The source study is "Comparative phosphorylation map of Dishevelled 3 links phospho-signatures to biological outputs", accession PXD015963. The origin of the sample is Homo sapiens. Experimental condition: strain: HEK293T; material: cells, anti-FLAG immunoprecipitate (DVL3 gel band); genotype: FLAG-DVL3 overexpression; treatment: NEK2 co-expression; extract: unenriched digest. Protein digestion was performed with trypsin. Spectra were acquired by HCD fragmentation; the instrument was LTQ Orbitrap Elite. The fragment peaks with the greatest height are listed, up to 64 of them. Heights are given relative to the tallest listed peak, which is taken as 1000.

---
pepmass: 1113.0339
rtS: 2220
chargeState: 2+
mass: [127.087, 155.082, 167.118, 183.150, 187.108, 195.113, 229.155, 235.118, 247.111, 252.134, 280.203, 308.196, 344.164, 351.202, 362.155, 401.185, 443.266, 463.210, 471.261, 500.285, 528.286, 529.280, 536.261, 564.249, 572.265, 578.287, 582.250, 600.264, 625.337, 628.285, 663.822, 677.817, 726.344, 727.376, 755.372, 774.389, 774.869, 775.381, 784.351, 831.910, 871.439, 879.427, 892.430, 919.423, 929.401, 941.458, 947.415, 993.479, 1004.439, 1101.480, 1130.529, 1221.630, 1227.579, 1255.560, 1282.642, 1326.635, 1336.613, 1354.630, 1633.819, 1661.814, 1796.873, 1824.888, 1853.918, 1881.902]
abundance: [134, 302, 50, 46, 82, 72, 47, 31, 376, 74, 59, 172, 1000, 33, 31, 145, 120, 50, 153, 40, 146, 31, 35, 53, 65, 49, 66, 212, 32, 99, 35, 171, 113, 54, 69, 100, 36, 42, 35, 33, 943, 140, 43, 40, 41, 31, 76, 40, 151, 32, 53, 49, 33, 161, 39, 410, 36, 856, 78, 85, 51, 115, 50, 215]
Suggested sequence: SHHTHPSYGPPGVPPLYGPPM
Confidence: very high
Chemical formula: C103H145N27O27S
Monoisotopic mass: 2224.0524 Da
Precursor error: +0.4 ppm
Bond coverage: 15 of 20
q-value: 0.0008
Neutral mass: 2224.053 Da
Residues whose order the peaks leave open: S1-H3, P6-S7, P11-G12, P20-M21
Peak assignments: [(247.111, "y2 +PM"), (344.164, "y3 +P"), (401.185, "y4 +G"), (564.249, "y5 +Y"), (774.389, "y7 +PL"), (871.439, "y8 +P"), (1221.630, "y12"), (362.155, "b3 +SHH"), (463.210, "b4 +T"), (600.264, "b5 +H"), (784.351, "b7 +PS"), (947.415, "b8 +Y"), (1004.439, "b9 +G"), (1101.480, "b10 +P"), (1255.560, "b12 +PG"), (628.285, "b12^2"), (1354.630, "b13 +V"), (677.817, "b13^2"), (726.344, "b14^2 +P"), (774.869, "b15^2 +P"), (1661.814, "b16 +L"), (1824.888, "b17 +Y"), (1881.902, "b18 +G"), (941.458, "b18^2"), (582.250, "b5-H2O"), (929.401, "b8-H2O"), (1336.613, "b13-H2O"), (572.265, "a5"), (919.423, "a8"), (1326.635, "a13"), (1633.819, "a16"), (1853.918, "a18"), (127.087, "internal GP-CO"), (155.082, "internal GP"), (167.118, "internal PP-CO"), (195.113, "internal PP"), (235.118, "internal HP"), (252.134, "internal GPP"), (308.196, "internal PPL"), (351.202, "internal PPGV"), (471.261, "internal PPLY"), (625.337, "internal PPLYGP")]